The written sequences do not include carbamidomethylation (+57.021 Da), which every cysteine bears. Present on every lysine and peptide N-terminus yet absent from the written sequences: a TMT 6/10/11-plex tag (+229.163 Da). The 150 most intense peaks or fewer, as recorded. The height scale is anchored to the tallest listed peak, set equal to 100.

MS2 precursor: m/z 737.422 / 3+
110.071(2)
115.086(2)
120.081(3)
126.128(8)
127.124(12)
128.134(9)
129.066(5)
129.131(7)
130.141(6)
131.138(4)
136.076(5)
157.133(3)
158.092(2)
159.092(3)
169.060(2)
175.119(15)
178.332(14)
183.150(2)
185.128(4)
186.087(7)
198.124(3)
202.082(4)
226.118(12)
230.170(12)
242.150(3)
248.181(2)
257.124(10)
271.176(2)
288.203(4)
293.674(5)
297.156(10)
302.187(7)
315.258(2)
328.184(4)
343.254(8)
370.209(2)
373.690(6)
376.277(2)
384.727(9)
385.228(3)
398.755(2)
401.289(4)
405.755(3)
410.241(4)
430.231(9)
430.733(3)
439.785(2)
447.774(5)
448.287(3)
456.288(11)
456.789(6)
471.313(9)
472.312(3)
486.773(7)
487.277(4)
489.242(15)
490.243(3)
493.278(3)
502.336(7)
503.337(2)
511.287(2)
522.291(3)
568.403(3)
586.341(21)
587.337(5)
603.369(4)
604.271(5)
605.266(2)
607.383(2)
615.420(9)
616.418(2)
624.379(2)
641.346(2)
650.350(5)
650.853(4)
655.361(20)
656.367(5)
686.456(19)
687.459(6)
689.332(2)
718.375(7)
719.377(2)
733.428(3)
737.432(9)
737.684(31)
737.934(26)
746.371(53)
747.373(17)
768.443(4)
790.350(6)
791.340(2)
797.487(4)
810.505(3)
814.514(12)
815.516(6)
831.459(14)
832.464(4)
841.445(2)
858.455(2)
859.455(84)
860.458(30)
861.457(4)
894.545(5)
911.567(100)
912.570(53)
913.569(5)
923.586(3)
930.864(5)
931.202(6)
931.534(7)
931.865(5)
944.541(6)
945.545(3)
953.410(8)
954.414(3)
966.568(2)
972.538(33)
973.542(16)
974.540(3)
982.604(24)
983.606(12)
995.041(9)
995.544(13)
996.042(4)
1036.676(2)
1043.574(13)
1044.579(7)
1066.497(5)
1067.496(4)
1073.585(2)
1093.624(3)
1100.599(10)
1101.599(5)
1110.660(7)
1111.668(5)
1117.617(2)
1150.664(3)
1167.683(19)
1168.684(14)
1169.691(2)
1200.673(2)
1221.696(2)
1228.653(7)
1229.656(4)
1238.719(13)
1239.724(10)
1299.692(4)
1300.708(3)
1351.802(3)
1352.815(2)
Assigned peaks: y1 = 175.119; y2 = 288.203; y3 = 401.289; y4 = 502.336; y5 = 615.420; y6 = 686.456; y7 = 814.514; y8 = 911.567; y8(2+) = 456.288; y9 = 982.604; y10 = 1110.660; y11 = 1167.683; y12 = 1238.719; y13 = 1351.802; b1 = 343.254; b2 = 471.313; b3 = 586.341; b4 = 746.371; b5 = 859.455; b6 = 972.538; b7 = 1043.574; b8 = 1100.599; b9 = 1228.653; b10 = 1299.692; y1-NH3 = 158.092; y2-NH3 = 271.176; y7-NH3 = 797.487; y7-H2O(2+) = 398.755; y8-NH3 = 894.545; y8-NH3(2+) = 447.774; y11-NH3 = 1150.664; y12-NH3 = 1221.696; b5-H2O = 841.445; a1 = 315.258; a4 = 718.375; a5 = 831.459; a6 = 944.541; internal AG = 129.066; internal LA-CO = 157.133; internal LA = 185.128; internal GQ = 186.087; internal PQ-CO = 198.124; internal PQ = 226.118; internal LAG = 242.150; internal AGQ = 257.124; internal QAP = 297.156; internal LAGQ = 370.209; internal PQAL = 410.241; internal PQALT = 511.287; cleaved tag = 230.170; tag reporter = 126.128; tag reporter = 127.124; tag reporter = 128.134; tag reporter = 129.131; tag reporter = 130.141; tag reporter = 131.138; y8(2+) isotope = 456.789; b2 isotope = 472.312; y4 isotope = 503.337; y5 isotope = 616.418; y6 isotope = 687.459; a4 isotope = 719.377; b4 isotope = 747.373; y7 isotope = 815.516; a5 isotope = 832.464; b5 isotope = 860.458; b5 2nd isotope = 861.457; y8 isotope = 912.570; y8 2nd isotope = 913.569; a6 isotope = 945.545; b6 isotope = 973.542; b6 2nd isotope = 974.540; y9 isotope = 983.606; b7 isotope = 1044.579; b8 isotope = 1101.599; y10 isotope = 1111.668; y11 isotope = 1168.684; y11 2nd isotope = 1169.691; b9 isotope = 1229.656; y12 isotope = 1239.724; y13 isotope = 1352.815
Sequence: IQDCLLAGQAPQALTLLR
Probability: 99%
Mods: only the fixed ones | Molecular formula: C94[13C]4H169N26[15N]O28S | Matched intensity: 71% | Cleavages seen: 17 of 17 | Protein match: Protein timeless homolog (TIMELESS, Q9UNS1) | Precursor neutral mass: 2209.244 Da

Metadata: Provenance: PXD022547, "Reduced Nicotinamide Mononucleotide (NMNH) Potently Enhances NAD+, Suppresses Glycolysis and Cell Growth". The analysed material came from Homo sapiens. Experimental condition: material: cultured cells. For digestion, trypsin was used. Run on Orbitrap Fusion Lumos, fragmented with HCD.